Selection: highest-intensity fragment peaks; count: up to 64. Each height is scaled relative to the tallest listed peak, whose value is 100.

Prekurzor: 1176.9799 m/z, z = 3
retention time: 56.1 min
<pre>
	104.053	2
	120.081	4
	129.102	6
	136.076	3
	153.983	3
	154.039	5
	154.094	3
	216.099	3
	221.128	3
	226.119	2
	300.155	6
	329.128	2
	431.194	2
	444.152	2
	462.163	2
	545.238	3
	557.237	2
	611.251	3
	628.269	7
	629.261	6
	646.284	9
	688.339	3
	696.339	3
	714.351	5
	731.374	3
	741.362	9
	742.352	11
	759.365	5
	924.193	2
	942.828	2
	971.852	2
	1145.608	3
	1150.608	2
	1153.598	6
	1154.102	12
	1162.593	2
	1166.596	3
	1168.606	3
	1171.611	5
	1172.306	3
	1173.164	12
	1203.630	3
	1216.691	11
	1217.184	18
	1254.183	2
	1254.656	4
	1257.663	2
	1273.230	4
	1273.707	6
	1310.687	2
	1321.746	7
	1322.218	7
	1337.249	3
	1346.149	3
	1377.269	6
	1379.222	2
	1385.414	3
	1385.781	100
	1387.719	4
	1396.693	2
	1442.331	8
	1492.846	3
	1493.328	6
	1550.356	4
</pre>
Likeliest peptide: LADMNTLPQISPQAALNLVRNMAEGLLTLHRK (confidence 90%)
Elemental formula: C153H262N46O45S2
Theoretical neutral mass: 3527.9069 Da
Matched intensity: 63%
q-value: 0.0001
Protein match: Serine/threonine protein kinase (Amuc_0196, B2UM91)
Protein positions: 104-135
Observed mass: 3527.918 Da
Order not shown by the fragments: L1-D3, P12-K32
Peaks accounted for:
1385.781 y25++
1217.184 y22++ 13C
1173.164 y21++
1216.691 y22++
742.352 b7-NH3+
741.362 b7-H2O+
646.284 b6+
1442.331 y26++
628.269 b6-H2O+
300.155 b3+
129.102 y1-H2O+
629.261 b6-NH3+
1377.269 y25-NH3++
759.365 b7+
1273.230 y23++
1492.846 y27++
1337.249 y24++
731.374 a7+
1166.596 b11-H2O+
545.238 b5+
216.099 internal-NT
431.194 b4+
104.053 imm M
462.163 internal-DMNT
226.119 internal-PQ

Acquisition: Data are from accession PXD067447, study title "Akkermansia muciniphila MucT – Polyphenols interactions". Biological source: Akkermansia muciniphila ATCC BAA-835. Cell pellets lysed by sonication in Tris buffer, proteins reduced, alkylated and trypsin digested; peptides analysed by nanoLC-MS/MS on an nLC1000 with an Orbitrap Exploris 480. Protease for the digest: trypsin. The instrument in this experiment was Orbitrap Exploris 480; ions were fragmented by HCD.